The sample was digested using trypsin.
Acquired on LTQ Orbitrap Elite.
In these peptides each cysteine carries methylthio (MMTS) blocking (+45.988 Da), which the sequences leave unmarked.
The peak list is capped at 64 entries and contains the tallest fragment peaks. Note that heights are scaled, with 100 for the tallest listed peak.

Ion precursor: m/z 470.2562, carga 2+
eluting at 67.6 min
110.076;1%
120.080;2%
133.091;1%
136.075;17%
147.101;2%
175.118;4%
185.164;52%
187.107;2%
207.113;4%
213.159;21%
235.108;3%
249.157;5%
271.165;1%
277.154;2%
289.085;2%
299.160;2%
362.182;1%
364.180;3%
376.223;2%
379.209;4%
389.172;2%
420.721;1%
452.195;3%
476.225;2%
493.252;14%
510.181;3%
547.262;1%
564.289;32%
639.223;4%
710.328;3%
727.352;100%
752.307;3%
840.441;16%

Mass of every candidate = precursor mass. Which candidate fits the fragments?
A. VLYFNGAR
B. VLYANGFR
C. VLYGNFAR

B. Matched b and y ions by option: 8 for A, 10 for B and 8 for C.

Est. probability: 99%
Peak annotations: 120.080 imm. F, 136.075 imm. Y, 175.118 y1, 185.164 a2, 207.113 internal-YA-CO, 213.159 b2, 235.108 internal-YA, 277.154 internal-LY, 362.182 y3-NH3, 364.180 y6++, 376.223 b3, 379.209 y3, 420.721 y7++, 476.225 y4-NH3, 493.252 y4, 547.262 y5-NH3, 564.289 y5, 710.328 y6-NH3, 727.352 y6, 840.441 y7